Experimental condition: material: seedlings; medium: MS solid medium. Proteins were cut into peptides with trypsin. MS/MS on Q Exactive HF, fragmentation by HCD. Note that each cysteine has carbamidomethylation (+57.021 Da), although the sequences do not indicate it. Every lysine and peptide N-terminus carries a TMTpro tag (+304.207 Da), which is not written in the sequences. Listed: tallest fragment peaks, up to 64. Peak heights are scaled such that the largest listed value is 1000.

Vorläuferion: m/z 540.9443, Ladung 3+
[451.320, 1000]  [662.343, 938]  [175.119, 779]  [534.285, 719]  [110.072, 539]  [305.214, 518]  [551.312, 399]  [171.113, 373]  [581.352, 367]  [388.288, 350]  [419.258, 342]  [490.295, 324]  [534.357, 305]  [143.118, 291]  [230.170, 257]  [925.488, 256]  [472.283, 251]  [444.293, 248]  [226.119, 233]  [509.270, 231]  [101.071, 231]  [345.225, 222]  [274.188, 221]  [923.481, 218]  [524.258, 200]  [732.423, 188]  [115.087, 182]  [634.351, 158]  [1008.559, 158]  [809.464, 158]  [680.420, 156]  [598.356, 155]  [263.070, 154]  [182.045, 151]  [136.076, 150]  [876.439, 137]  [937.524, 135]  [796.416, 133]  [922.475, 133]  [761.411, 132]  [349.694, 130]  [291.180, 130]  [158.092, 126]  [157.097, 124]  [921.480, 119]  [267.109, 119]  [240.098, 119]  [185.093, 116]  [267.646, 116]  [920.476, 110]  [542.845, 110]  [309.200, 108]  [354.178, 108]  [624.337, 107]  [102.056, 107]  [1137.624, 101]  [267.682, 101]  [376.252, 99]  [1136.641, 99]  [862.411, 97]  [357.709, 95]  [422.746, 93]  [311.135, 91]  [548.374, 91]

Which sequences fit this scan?
NDQVDM(ox)M(ox)K
P(correct): 99%

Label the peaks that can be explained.
m/z 451.320: y1
m/z 598.356: y2
m/z 419.258: b1
m/z 534.285: b2
m/z 662.343: b3
m/z 761.411: b4
m/z 876.439: b5
m/z 534.357: y2-CH4SO
m/z 796.416: y4-CH4SO
m/z 634.351: a3
m/z 101.071: Imm-Q
m/z 305.214: tag ion